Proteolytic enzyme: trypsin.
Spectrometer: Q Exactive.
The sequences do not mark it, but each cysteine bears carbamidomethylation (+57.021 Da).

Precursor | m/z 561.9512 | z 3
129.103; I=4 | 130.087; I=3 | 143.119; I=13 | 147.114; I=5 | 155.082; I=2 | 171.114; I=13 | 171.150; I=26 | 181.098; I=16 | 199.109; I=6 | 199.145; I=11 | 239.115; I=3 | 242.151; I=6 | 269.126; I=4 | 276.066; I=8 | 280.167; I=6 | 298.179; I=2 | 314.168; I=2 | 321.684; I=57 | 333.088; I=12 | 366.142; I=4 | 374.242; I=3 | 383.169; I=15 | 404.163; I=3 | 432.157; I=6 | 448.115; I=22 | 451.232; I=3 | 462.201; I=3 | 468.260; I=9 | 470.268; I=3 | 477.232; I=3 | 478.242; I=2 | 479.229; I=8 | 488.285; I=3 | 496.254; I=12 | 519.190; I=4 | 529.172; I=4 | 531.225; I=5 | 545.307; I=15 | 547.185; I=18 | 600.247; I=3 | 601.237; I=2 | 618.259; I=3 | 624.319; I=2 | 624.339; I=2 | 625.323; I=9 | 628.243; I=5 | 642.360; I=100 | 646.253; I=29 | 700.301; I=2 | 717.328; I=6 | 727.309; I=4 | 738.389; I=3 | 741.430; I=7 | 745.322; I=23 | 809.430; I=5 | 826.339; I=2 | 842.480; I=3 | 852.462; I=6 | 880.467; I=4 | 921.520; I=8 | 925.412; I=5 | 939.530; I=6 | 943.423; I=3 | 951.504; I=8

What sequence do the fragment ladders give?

Neutral mass 1682.832 Da (precursor m/z 561.9512, 3+).

y series | from C-terminus | start H2O + H+ (19.018):
y1 147.114: +128.096 = K
y3 374.242: +227.128 = a mass that would fit A + R, or L/I + N, or Q + V
y4 488.285: +114.043 = N
y5 545.307: +57.022 = G
y6 642.360: +97.053 = P
y7 741.430: +99.070 = V
y8 842.480: +101.050 = T
y9 939.530: +97.050 = P
Interval from the last y ion to the full peptide (MH+): 744.31 = a gap (residues unknown)

b ions: N-terminus first, starting mass one proton (1.007):
b2 199.145: +198.138 = a mass that would fit V + V
b? 531.225: +332.080 = a gap (residues unknown)
b? 646.253: +115.028 = D
b? 745.322: +99.069 = V
b? 943.423: +198.101 = a mass that would fit P + T

So far the sequence reads [gap 198.138][gap 332.080]DVPTVPGN[gap 227.128]K, with masses in place of the unread parts.

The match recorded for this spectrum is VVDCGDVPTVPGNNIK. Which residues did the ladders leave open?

The gap of 198.138 is VV, calculated 198.137.
The gap of 332.080 is DC(cam)G, calculated 332.079.
The gap of 227.128 is NI, calculated 227.127.
Peptide mass: 1682.830 Da (calculated).

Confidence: confident
Identified fragments: 129.103 (y_1-H2O) | 130.087 (y_1-NH3) | 147.114 (y_1) | 155.082 (internal PG) | 171.114 (internal PT-CO) | 171.150 (a_2) | 181.098 (internal PT-H2O) | 199.109 (internal PT) | 199.145 (b_2) | 269.126 (internal PGN) | 276.066 (internal DC) | 280.167 (internal VPT-H2O) | 298.179 (internal VPT) | 321.684 (y_6 2+) | 333.088 (internal DCG) | 374.242 (y_3) | 383.169 (internal PGNN) | 432.157 (internal VDCG) | 448.115 (internal DCGD) | 470.268 (y_9 2+) | 488.285 (y_4) | 496.254 (internal PGNNI) | 531.225 (b_5) | 545.307 (y_5) | 618.259 (a_6) | 628.243 (b_6-H2O) | 642.360 (y_6) | 646.253 (b_6) | 717.328 (a_7) | 727.309 (b_7-H2O) | 741.430 (y_7) | 745.322 (b_7) | 842.480 (y_8) | 921.520 (y_9-H2O) | 925.412 (b_9-H2O) | 939.530 (y_9) | 943.423 (b_9)